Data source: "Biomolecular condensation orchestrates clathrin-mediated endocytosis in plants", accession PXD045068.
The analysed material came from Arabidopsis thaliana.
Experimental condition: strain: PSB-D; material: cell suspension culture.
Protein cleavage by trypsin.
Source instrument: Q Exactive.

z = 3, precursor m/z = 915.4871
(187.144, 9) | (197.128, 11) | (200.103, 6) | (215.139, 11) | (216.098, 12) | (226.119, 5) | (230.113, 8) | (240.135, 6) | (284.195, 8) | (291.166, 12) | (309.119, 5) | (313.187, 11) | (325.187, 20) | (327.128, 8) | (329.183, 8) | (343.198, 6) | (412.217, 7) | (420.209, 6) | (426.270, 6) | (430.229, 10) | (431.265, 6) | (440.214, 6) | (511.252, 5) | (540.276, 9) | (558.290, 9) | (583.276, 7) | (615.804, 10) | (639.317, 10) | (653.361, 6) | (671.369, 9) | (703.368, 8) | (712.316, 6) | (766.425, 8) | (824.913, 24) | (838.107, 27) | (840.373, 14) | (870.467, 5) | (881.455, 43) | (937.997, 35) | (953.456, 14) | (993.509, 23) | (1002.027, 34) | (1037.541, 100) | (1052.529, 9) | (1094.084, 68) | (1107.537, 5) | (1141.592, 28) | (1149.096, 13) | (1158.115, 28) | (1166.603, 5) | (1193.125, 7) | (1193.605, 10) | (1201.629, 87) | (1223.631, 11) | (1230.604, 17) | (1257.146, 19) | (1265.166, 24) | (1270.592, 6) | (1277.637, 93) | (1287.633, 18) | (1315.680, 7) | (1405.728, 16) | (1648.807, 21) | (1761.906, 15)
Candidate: LTQSQLAQIINEKPQVIQEYESGK (confidence 0.99)
Modifications: none; Molecular formula: C120H198N32O41; Monoisotopic mass: 2743.4392 Da; Precursor error: +0.1 ppm; Intensity explained: 80%; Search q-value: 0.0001; Protein match: Multiprotein-bridging factor 1a (MBF1A, Q9SJI8); Position in protein: 96-119; Precursor neutral mass: 2743.439 Da; Order taken from the database: L1-T2, N11-E12, P14-Q15, S22-K24
What each peak is: {"a2": 187.144, "b2-H2O": 197.128, "internal-AQ": 200.103, "b2": 215.139, "internal-QS": 216.098, "internal-PQ": 226.119, "internal-TQ": 230.113, "y3": 291.166, "internal-QLA": 313.187, "b3-H2O": 325.187, "internal-SQL": 329.183, "b3": 343.198, "b4-H2O": 412.217, "y4": 420.209, "internal-LAQI": 426.270, "b4": 430.229, "b5-H2O": 540.276, "b5": 558.290, "y5": 583.276, "y11 2+": 639.317, "b6-H2O": 653.361, "b6": 671.369, "y12 2+": 703.368, "y6": 712.316, "y14 2+": 824.913, "y7": 840.373, "b8": 870.467, "y15 2+": 881.455, "y16 2+": 937.997, "y8": 953.456, "y17-NH3 2+": 993.509, "y17 2+": 1002.027, "y18 2+": 1037.541, "y9": 1052.529, "y19 2+": 1094.084, "y20-H2O 2+": 1149.096, "y20 2+": 1158.115, "y21-NH3 2+": 1193.125, "y21 2+": 1201.629, "y22-NH3 2+": 1257.146, "y11": 1277.637, "y12": 1405.728, "y14": 1648.807, "y15": 1761.906}